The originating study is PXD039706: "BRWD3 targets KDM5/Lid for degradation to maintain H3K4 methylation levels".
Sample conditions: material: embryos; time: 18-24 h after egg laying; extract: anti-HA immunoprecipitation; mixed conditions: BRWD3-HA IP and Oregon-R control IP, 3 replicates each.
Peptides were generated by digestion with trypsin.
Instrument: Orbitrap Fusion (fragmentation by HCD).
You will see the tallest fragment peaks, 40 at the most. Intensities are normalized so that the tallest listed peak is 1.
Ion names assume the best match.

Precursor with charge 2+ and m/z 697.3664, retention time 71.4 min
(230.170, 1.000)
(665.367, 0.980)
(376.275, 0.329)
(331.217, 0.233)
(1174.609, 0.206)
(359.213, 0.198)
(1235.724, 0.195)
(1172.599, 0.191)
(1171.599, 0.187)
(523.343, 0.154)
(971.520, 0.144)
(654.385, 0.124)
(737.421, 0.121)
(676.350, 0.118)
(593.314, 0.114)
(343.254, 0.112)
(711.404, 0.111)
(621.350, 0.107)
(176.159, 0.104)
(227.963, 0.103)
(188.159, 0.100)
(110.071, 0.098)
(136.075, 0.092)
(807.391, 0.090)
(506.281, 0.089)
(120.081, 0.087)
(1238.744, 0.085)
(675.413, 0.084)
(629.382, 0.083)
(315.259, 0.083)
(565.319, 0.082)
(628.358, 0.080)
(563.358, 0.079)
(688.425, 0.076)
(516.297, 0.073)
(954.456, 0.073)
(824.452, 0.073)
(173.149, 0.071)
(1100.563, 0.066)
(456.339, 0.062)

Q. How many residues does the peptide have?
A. Length: 7 residues.

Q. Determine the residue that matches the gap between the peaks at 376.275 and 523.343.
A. That is a gap of 147.068, so it matches phenylalanine (F) (residue mass 147.068).

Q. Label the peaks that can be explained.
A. 120.08 is imm F | 230.17 is tag ion | 331.22 is a1 | 359.21 is b1 | 376.28 is y1 | 506.28 is b2 | 523.34 is y2 | 565.32 is a3 | 593.31 is b3 | 654.39 is y3 | 665.37 is parent-CH4SO(2+) | 676.35 is b4-CH4SO | 737.42 is y4-CH4SO | 807.39 is b5-CH4SO | 824.45 is y5-CH4SO | 954.46 is b6-CH4SO | 971.52 is y6-CH4SO

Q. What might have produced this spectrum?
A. (tmt)-EFSM(ox)MFK(tmt)
Confidence: high
Other possibilities: nothing close

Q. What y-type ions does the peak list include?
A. y1, y2 and y3.

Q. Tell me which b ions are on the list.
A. b1, b2 and b3.

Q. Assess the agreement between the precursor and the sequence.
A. Compared with the calculated m/z (697.3666), the error amounts to -0.3 ppm.